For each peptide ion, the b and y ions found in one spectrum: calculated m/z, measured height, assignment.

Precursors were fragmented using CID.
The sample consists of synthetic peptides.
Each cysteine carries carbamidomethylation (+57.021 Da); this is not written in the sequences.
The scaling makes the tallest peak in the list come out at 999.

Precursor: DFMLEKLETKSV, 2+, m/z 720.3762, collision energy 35
m/z: 205.118 | I: 24 (y2)
m/z: 263.103 | I: 347 (b2)
m/z: 333.213 | I: 72 (y3)
m/z: 394.143 | I: 403 (b3)
m/z: 402.745 | I: 6 (y7^2+)
m/z: 434.261 | I: 240 (y4)
m/z: 439.228 | I: 1 (b7^2+)
m/z: 467.266 | I: 8 (y8^2+)
m/z: 507.227 | I: 182 (b4)
m/z: 523.808 | I: 107 (y9^2+)
m/z: 563.304 | I: 121 (y5)
m/z: 589.328 | I: 289 (y10^2+)
m/z: 618.321 | I: 87 (b10^2+)
m/z: 636.270 | I: 261 (b5)
m/z: 661.837 | I: 999 (b11^2+)
m/z: 662.863 | I: 858 (y11^2+)
m/z: 676.388 | I: 209 (y6)
m/z: 764.365 | I: 50 (b6)
m/z: 804.483 | I: 376 (y7)
m/z: 877.449 | I: 231 (b7)
m/z: 933.525 | I: 450 (y8)
m/z: 1006.491 | I: 639 (b8)
m/z: 1046.609 | I: 327 (y9)
m/z: 1107.539 | I: 366 (b9)
m/z: 1177.650 | I: 105 (y10)
m/z: 1235.634 | I: 324 (b10)
m/z: 1322.666 | I: 1 (b11)
m/z: 1324.718 | I: 1 (y11)

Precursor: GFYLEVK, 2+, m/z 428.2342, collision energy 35
m/z: 147.113 | I: 25 (y1)
m/z: 205.097 | I: 244 (b2)
m/z: 246.181 | I: 45 (y2)
m/z: 326.189 | I: 61 (y5^2+)
m/z: 368.160 | I: 125 (b3)
m/z: 375.224 | I: 78 (y3)
m/z: 399.723 | I: 51 (y6^2+)
m/z: 481.245 | I: 46 (b4)
m/z: 488.308 | I: 209 (y4)
m/z: 610.287 | I: 47 (b5)
m/z: 651.371 | I: 999 (y5)
m/z: 709.356 | I: 68 (b6)
m/z: 798.440 | I: 1 (y6)

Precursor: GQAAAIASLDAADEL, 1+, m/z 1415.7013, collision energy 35
m/z: 399.199 | I: 6 (b5)
m/z: 447.209 | I: 4 (y4)
m/z: 512.283 | I: 63 (b6)
m/z: 518.246 | I: 10 (y5)
m/z: 583.320 | I: 89 (b7)
m/z: 633.273 | I: 12 (y6)
m/z: 670.352 | I: 65 (b8)
m/z: 746.357 | I: 24 (y7)
m/z: 783.436 | I: 150 (b9)
m/z: 833.389 | I: 120 (y8)
m/z: 898.463 | I: 243 (b10)
m/z: 904.426 | I: 191 (y9)
m/z: 969.500 | I: 297 (b11)
m/z: 1017.510 | I: 112 (y10)
m/z: 1040.537 | I: 434 (b12)
m/z: 1088.547 | I: 83 (y11)
m/z: 1155.564 | I: 455 (b13)
m/z: 1159.584 | I: 48 (y12)
m/z: 1230.621 | I: 43 (y13)
m/z: 1284.607 | I: 999 (b14)
m/z: 1358.680 | I: 2 (y14)

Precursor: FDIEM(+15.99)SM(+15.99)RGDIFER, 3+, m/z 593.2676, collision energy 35
m/z: 175.119 | I: 4 (y1)
m/z: 226.119 | I: 3 (y3^2+)
m/z: 263.103 | I: 158 (b2)
m/z: 282.661 | I: 2 (y4^2+)
m/z: 304.162 | I: 7 (y2)
m/z: 340.174 | I: 1 (y5^2+)
m/z: 376.187 | I: 39 (b3)
m/z: 446.735 | I: 38 (y7^2+)
m/z: 451.230 | I: 48 (y3)
m/z: 505.229 | I: 41 (b4)
m/z: 520.253 | I: 35 (y8^2+)
m/z: 521.720 | I: 39 (b8^2+)
m/z: 550.231 | I: 15 (b9^2+)
m/z: 563.769 | I: 175 (y9^2+)
m/z: 564.314 | I: 175 (y4)
m/z: 607.744 | I: 39 (b10^2+)
m/z: 637.287 | I: 285 (y10^2+)
m/z: 652.265 | I: 31 (b5)
m/z: 664.286 | I: 34 (b11^2+)
m/z: 679.341 | I: 17 (y5)
m/z: 701.808 | I: 453 (y11^2+)
m/z: 736.362 | I: 34 (y6)
m/z: 737.821 | I: 4 (b12^2+)
m/z: 739.297 | I: 9 (b6)
m/z: 758.350 | I: 999 (y12^2+)
m/z: 802.342 | I: 11 (b13^2+)
m/z: 815.864 | I: 312 (y13^2+)
m/z: 886.332 | I: 4 (b7)
m/z: 892.464 | I: 1 (y7)
m/z: 1039.499 | I: 2 (y8)
m/z: 1327.566 | I: 1 (b11)

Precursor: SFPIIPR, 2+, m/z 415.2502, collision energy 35
m/z: 175.119 | I: 1 (y1)
m/z: 235.108 | I: 71 (b2)
m/z: 272.172 | I: 6 (y2)
m/z: 298.200 | I: 999 (y5^2+)
m/z: 332.160 | I: 5 (b3)
m/z: 371.734 | I: 1 (y6^2+)
m/z: 385.256 | I: 10 (y3)
m/z: 445.245 | I: 4 (b4)
m/z: 498.340 | I: 10 (y4)
m/z: 558.329 | I: 4 (b5)
m/z: 595.393 | I: 163 (y5)